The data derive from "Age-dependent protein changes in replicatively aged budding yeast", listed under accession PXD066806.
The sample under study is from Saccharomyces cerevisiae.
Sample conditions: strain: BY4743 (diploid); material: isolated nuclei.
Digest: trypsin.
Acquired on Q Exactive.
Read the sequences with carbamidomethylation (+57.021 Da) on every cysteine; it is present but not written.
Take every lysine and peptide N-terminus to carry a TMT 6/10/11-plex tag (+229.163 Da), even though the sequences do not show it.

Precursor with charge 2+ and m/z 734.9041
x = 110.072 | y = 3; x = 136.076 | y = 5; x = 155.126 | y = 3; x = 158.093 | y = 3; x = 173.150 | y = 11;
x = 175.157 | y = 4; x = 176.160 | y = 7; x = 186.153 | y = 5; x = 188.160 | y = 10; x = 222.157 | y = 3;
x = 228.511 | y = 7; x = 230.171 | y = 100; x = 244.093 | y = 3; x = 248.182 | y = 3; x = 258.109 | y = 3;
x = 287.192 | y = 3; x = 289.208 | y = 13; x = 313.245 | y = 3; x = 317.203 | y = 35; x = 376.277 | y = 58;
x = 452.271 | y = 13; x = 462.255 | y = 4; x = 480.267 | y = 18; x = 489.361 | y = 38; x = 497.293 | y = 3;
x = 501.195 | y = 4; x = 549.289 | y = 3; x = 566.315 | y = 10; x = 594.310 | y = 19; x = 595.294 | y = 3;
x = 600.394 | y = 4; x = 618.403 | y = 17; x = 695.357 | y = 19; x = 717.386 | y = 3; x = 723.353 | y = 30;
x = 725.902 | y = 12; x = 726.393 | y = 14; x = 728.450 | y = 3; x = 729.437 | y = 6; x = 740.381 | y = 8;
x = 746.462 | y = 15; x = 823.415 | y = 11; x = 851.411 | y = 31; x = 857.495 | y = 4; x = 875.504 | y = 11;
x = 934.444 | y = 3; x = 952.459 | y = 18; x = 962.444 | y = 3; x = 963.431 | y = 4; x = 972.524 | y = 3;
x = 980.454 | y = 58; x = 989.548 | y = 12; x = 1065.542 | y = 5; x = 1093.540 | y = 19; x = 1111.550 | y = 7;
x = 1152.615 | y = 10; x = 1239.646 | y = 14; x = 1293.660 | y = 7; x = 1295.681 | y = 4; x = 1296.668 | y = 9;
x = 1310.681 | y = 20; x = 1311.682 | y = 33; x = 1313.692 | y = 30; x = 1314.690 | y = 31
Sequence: SYNEQEIK (confident)
Explained intensity: 72% | Backbone bonds with an ion: 7 of 7 | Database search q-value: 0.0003 | Organism: Saccharomyces cerevisiae | Residues whose order the peaks leave open: none
Peak identities:
mz,ion
136.076,imm(Y)
230.171,whole tag
244.093,int NE
258.109,int EQ
289.208,a1
317.203,b1
376.277,y1
452.271,a2
462.255,b2-H2O
480.267,b2
489.361,y2
501.195,int NEQE
566.315,a3
594.310,b3
600.394,y3-H2O
618.403,y3
695.357,a4
723.353,b4
725.902,precursor-H2O(2+)
726.393,precursor-NH3(2+)
728.450,y4-H2O
729.437,y4-NH3
746.462,y4
823.415,a5
851.411,b5
857.495,y5-H2O
875.504,y5
952.459,a6
962.444,b6-H2O
963.431,b6-NH3
972.524,y6-NH3
980.454,b6
989.548,y6
1065.542,a7
1093.540,b7
1152.615,y7